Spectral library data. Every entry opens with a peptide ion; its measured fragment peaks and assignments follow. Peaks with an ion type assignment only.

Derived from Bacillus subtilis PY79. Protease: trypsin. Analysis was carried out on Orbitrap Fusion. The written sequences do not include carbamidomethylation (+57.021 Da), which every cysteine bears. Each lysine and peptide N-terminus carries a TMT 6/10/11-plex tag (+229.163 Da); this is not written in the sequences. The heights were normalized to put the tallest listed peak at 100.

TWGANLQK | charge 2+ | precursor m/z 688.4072
> m/z=230.171; rel_int=89; label=intact tag
> m/z=303.224; rel_int=11; label=a1+
> m/z=331.219; rel_int=21; label=b1+
> m/z=376.278; rel_int=36; label=y1+
> m/z=486.328; rel_int=4; label=y2-H2O+
> m/z=489.306; rel_int=5; label=a2+
> m/z=504.337; rel_int=13; label=y2+
> m/z=517.300; rel_int=7; label=b2+
> m/z=574.324; rel_int=8; label=b3+
> m/z=617.365; rel_int=5; label=a4+
> m/z=617.423; rel_int=8; label=y3+
> m/z=645.361; rel_int=9; label=b4+
> m/z=679.902; rel_int=6; label=parent-NH3++
> m/z=731.405; rel_int=5; label=a5+
> m/z=731.469; rel_int=10; label=y4+
> m/z=759.404; rel_int=27; label=b5+
> m/z=802.505; rel_int=6; label=y5+
> m/z=842.499; rel_int=3; label=y6-NH3+
> m/z=859.528; rel_int=24; label=y6+
> m/z=872.491; rel_int=11; label=b6+
> m/z=1000.551; rel_int=7; label=b7+
> m/z=1028.577; rel_int=5; label=y7-NH3+
> m/z=1045.607; rel_int=16; label=y7+
> m/z=1375.818; rel_int=100; label=parent+
Probability: 99%

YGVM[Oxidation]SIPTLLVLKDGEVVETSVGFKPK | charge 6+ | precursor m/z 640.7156
> m/z=120.081; rel_int=21; label=immonium F
> m/z=136.076; rel_int=7; label=immonium Y
> m/z=230.171; rel_int=100; label=intact tag
> m/z=294.183; rel_int=18; label=internal-IPT-H2O
> m/z=312.193; rel_int=20; label=internal-IPT
> m/z=376.277; rel_int=85; label=y1+
> m/z=425.277; rel_int=11; label=internal-IPTL
> m/z=450.257; rel_int=20; label=b2+
> m/z=473.331; rel_int=56; label=y2+
> m/z=521.330; rel_int=16; label=a3+
> m/z=549.326; rel_int=82; label=b3+
> m/z=562.358; rel_int=13; label=internal-GFK
> m/z=586.378; rel_int=8; label=internal-LKD
> m/z=632.361; rel_int=17; label=b4-CH4SO+
> m/z=685.449; rel_int=6; label=internal-VLKD
> m/z=696.361; rel_int=42; label=b4+
> m/z=719.395; rel_int=14; label=b5-CH4SO+
> m/z=765.383; rel_int=42; label=b5-H2O+
> m/z=783.394; rel_int=45; label=b5+
> m/z=868.485; rel_int=7; label=a6+
> m/z=896.480; rel_int=20; label=b6+
> m/z=977.656; rel_int=14; label=y4+
> m/z=1034.678; rel_int=92; label=y5+
> m/z=1133.748; rel_int=24; label=y6+
> m/z=1201.724; rel_int=11; label=y16-H2O++
> m/z=1220.777; rel_int=28; label=y7+
> m/z=1321.825; rel_int=38; label=y8+
> m/z=1450.873; rel_int=16; label=y9+
> m/z=1835.075; rel_int=7; label=y13+
> m/z=2420.444; rel_int=22; label=y16+
> m/z=2519.517; rel_int=17; label=y17+
Probability: 99%

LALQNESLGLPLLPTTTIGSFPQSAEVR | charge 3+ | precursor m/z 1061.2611
> m/z=171.113; rel_int=5; label=internal-LG
> m/z=175.120; rel_int=9; label=y1+
> m/z=181.098; rel_int=5; label=internal-PT-H2O
> m/z=183.150; rel_int=24; label=internal-LP-CO
> m/z=198.124; rel_int=2; label=internal-PQ-CO
> m/z=199.108; rel_int=5; label=internal-PT
> m/z=201.124; rel_int=2; label=internal-SL
> m/z=211.145; rel_int=29; label=internal-LP
> m/z=226.083; rel_int=3; label=internal-NE-H2O
> m/z=226.120; rel_int=6; label=internal-PQ
> m/z=230.171; rel_int=6; label=intact tag
> m/z=244.094; rel_int=3; label=internal-NE
> m/z=257.163; rel_int=2; label=y2-NH3+
> m/z=258.146; rel_int=3; label=internal-SLG
> m/z=268.167; rel_int=3; label=internal-GLP
> m/z=274.189; rel_int=13; label=y2+
> m/z=282.146; rel_int=7; label=internal-PTT-H2O
> m/z=300.157; rel_int=2; label=internal-PTT
> m/z=313.115; rel_int=5; label=internal-NES-H2O
> m/z=313.152; rel_int=3; label=internal-PQS
> m/z=315.260; rel_int=2; label=a1+
> m/z=324.229; rel_int=7; label=internal-LPL
> m/z=331.126; rel_int=2; label=internal-NES
> m/z=343.256; rel_int=10; label=b1+
> m/z=386.298; rel_int=2; label=a2+
> m/z=401.205; rel_int=2; label=internal-PTTT
> m/z=403.232; rel_int=2; label=y3+
> m/z=414.293; rel_int=20; label=b2+
> m/z=474.270; rel_int=3; label=y4+
> m/z=499.383; rel_int=2; label=a3+
> m/z=513.232; rel_int=5; label=internal-PQSAE
> m/z=527.378; rel_int=28; label=b3+
> m/z=561.303; rel_int=4; label=y5+
> m/z=612.303; rel_int=2; label=internal-PQSAEV
> m/z=627.443; rel_int=4; label=a4+
> m/z=655.437; rel_int=45; label=b4+
> m/z=751.466; rel_int=4; label=b5-H2O+
> m/z=769.390; rel_int=7; label=y7-NH3+
> m/z=769.480; rel_int=26; label=b5+
> m/z=786.414; rel_int=39; label=y7+
> m/z=870.528; rel_int=6; label=a6+
> m/z=898.523; rel_int=43; label=b6+
> m/z=933.482; rel_int=11; label=y8+
> m/z=957.562; rel_int=3; label=a7+
> m/z=967.545; rel_int=35; label=b7-H2O+
> m/z=985.555; rel_int=50; label=b7+
> m/z=1020.514; rel_int=15; label=y9+
> m/z=1059.528; rel_int=2; label=y10-H2O+
> m/z=1070.644; rel_int=5; label=a8+
> m/z=1077.536; rel_int=61; label=y10+
> m/z=1080.626; rel_int=15; label=b8-H2O+
> m/z=1098.640; rel_int=24; label=b8+
> m/z=1127.673; rel_int=2; label=a9+
> m/z=1137.651; rel_int=3; label=b9-H2O+
> m/z=1138.643; rel_int=16; label=b9-NH3+
> m/z=1155.661; rel_int=100; label=b9+
> m/z=1190.619; rel_int=18; label=y11+
> m/z=1240.750; rel_int=12; label=a10+
> m/z=1250.728; rel_int=3; label=b10-H2O+
> m/z=1268.745; rel_int=47; label=b10+
> m/z=1291.668; rel_int=10; label=y12+
> m/z=1392.715; rel_int=5; label=y13+
> m/z=1393.718; rel_int=5; label=y13+ isotope
> m/z=1478.873; rel_int=2; label=b12+
> m/z=1493.764; rel_int=4; label=y14+
> m/z=1572.801; rel_int=5; label=y15-H2O+
> m/z=1590.815; rel_int=34; label=y15+
Probability: 99%